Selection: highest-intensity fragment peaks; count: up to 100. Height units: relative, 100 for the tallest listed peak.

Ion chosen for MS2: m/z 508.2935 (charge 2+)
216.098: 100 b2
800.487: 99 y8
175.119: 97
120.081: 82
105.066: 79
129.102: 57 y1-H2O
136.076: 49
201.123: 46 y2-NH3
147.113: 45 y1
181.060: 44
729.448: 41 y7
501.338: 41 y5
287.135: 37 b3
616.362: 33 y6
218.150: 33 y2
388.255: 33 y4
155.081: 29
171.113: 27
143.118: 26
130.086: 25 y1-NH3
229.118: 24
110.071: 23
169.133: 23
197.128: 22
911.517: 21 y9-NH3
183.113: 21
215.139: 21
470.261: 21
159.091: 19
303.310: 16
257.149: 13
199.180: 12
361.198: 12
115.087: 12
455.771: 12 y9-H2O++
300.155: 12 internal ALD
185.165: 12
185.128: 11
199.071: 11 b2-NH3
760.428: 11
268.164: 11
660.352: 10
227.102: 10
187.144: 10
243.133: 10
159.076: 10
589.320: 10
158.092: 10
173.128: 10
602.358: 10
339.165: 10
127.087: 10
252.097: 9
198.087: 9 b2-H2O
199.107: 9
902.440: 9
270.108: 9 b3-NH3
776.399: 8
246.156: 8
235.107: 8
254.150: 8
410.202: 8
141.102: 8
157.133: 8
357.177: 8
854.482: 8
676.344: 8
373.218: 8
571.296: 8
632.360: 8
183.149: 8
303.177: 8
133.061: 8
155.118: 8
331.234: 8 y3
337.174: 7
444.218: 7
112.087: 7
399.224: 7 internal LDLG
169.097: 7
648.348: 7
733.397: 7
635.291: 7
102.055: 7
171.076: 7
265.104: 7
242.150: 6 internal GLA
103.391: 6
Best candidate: SQALDLGLAK (99%)
Modified residues: none | Molecular formula: C44H78N12O15 | Calculated monoisotopic mass: 1014.5710 Da | Mass error: +1.5 ppm | Explained intensity: 39% | Cleavages seen: 8 of 9 | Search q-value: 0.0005 | Neutral mass: 1014.572 Da | Order not shown by the fragments: S1-Q2

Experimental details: For digestion, trypsin was used. The spectra were recorded on Q Exactive HF.